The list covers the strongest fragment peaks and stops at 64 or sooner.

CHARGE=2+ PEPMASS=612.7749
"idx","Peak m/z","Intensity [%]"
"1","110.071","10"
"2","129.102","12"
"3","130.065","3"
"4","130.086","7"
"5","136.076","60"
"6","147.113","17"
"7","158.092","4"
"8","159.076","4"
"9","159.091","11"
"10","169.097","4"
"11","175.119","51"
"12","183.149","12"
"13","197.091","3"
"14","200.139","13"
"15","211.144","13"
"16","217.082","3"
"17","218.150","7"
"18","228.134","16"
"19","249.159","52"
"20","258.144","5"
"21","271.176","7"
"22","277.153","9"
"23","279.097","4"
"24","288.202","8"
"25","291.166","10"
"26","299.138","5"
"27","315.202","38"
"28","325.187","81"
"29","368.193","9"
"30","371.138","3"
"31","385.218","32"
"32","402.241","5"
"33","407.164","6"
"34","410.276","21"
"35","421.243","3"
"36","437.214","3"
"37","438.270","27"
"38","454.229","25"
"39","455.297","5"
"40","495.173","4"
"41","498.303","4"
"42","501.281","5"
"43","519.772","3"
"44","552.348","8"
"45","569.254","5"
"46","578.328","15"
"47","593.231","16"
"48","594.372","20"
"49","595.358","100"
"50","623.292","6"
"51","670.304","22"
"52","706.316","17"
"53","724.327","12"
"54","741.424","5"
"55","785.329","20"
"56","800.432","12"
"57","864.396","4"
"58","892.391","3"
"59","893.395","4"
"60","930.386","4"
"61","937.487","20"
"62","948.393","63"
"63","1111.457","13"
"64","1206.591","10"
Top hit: LYYDTDYGSK (prob. 0.99)
Mods: none
Calculated mass: 1223.5346 Da
Error: +0.5 ppm
Matched intensity: 32%
Bonds covered: 8 of 9
Precursor neutral mass: 1223.535 Da
Explained peaks: 129.102 y1-18 | 130.086 y1-17 | 136.076 immonium Y | 147.113 y1 | 249.159 a2 | 277.153 b2 | 291.166 y3 | 454.229 y4 | 495.173 YDTD internal | 569.254 y5 | 670.304 y6 | 785.329 y7 | 930.386 y8-18 | 948.393 y8 | 1111.457 y9

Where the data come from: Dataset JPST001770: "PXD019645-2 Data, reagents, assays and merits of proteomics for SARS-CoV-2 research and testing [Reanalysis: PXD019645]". Proteins were cut into peptides with trypsin. The experiment used Orbitrap Fusion Lumos as its mass spectrometer.